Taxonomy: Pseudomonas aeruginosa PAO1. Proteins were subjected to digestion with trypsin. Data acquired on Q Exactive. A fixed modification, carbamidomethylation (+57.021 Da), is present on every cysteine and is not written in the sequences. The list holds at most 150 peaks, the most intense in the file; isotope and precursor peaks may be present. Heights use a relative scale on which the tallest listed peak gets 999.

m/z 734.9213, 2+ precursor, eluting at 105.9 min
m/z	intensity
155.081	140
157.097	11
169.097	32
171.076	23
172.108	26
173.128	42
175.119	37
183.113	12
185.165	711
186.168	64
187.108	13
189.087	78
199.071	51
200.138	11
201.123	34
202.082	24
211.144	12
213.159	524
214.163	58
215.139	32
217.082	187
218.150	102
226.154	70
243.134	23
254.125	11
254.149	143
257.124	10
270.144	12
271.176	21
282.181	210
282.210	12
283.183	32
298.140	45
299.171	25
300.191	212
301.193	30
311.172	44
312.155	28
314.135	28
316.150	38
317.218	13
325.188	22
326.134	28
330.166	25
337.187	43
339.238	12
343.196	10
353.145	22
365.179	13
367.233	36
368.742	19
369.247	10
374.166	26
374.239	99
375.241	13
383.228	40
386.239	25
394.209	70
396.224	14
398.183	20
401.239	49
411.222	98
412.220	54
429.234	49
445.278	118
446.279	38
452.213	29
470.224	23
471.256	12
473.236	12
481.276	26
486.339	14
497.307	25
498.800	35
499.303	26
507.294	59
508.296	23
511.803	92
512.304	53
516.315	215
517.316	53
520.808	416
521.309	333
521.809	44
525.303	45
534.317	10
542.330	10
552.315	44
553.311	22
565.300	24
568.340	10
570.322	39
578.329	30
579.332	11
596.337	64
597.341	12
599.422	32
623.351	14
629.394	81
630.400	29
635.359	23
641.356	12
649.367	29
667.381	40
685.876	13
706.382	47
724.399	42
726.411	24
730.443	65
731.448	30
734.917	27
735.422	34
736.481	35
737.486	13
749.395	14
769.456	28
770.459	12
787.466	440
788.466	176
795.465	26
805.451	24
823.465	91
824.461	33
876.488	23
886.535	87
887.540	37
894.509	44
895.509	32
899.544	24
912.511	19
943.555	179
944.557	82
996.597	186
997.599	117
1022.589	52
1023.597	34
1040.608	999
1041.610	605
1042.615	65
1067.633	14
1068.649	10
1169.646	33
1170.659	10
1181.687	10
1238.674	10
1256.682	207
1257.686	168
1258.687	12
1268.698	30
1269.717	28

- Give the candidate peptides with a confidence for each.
    LVSEPGVGTIAAGVAK (firm, 99%)

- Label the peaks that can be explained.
  155.081 = internal PG | 157.097 = internal GV | 169.097 = internal VS-18 | 185.165 = a2 | 186.168 = a2 13C | 187.108 = internal VS | 189.087 = internal SE-28 | 199.071 = internal SE-18 | 200.138 = y2-18 | 201.123 = y2-17 | 213.159 = b2 | 214.163 = b2 13C | 215.139 = internal TI | 217.082 = internal SE | 218.150 = y2 | 254.149 = internal PGV | 282.181 = b3-18 | 283.183 = b3-18 13C | 298.140 = internal VSE-18 | 299.171 = internal AAGV | 300.191 = b3 | 301.193 = b3 13C | 311.172 = internal PGVG | 314.135 = internal SEP | 316.150 = internal VSE | 317.218 = y3 | 343.196 = internal GTIA | 374.239 = y4 | 375.241 = y4 13C | 401.239 = a4 | 411.222 = b4-18 | 412.220 = internal PGVGT | 429.234 = b4 | 445.278 = y5 | 446.279 = y5 13C | 511.803 = y12-18^2 | 512.304 = y12-18^2 13C | 516.315 = y6 | 517.316 = y6 13C | 520.808 = y12^2 | 521.309 = y12^2 13C | 521.809 = y12^2 13C2 | 525.303 = internal PGVGTI | 565.300 = b6-18 | 629.394 = y7 | 630.400 = y7 13C | 726.411 = precursor-17^2 | 730.443 = y8 | 731.448 = y8 13C | 734.917 = precursor^2 | 735.422 = precursor^2 13C | 769.456 = y9-18 | 770.459 = y9-18 13C | 787.466 = y9 | 788.466 = y9 13C | 886.535 = y10 | 887.540 = y10 13C | 943.555 = y11 | 944.557 = y11 13C | 1022.589 = y12-18 | 1023.597 = y12-18 13C | 1040.608 = y12 | 1041.610 = y12 13C | 1042.615 = y12 13C2 | 1169.646 = y13 | 1170.659 = y13 13C | 1238.674 = y14-18 | 1256.682 = y14 | 1257.686 = y14 13C | 1258.687 = y14 13C2
Probable co-eluting peptide: VTSNAPYHLVLVR (2+), giving 175.119 = y1 | 473.236 = b5 | 486.339 = y4 | 599.422 = y5 | 736.481 = y6 | 899.544 = y7 | 996.597 = y8 | 1067.633 = y9